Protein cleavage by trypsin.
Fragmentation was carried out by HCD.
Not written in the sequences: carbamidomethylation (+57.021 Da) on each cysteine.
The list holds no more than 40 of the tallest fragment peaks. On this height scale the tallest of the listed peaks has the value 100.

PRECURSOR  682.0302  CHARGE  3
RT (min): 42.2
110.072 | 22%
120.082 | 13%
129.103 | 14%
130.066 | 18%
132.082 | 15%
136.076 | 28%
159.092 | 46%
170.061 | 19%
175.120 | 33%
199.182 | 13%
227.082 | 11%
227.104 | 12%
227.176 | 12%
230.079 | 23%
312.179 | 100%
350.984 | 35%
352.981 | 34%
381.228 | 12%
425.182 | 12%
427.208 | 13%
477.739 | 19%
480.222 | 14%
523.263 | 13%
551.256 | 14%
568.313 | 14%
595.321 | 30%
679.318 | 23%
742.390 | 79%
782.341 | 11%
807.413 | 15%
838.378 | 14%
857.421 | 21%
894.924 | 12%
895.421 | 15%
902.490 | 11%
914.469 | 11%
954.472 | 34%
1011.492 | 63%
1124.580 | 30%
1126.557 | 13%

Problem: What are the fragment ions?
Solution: 175.120: y1 +R; 595.321: y5; 742.390: y6 +F; 857.421: y7 +D; 954.472: y8 +P; 477.739: y8++; 1011.492: y9 +G; 1124.580: y10 +L; 807.413: b6; 902.490: b7-H2O; 199.182: IL-CO internal; 227.176: IL internal; 120.082: imm. F; 136.076: imm. Y

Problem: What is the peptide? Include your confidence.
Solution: DFPYKRILGPDFGYVTR - very high, 98%

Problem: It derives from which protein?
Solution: Protein-arginine deiminase type-1 (PADI1, Q9ULC6), residues 380 to 396; the same sequence is also encoded elsewhere (other genes: 1).

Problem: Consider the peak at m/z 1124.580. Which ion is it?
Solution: The peak at m/z 1124.580 is the ion y10, which here means the last 10 residues (LGPDFGYVTR), charge 1+.

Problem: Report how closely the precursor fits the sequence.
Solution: Expected m/z 682.0265; deviation +5.4 ppm.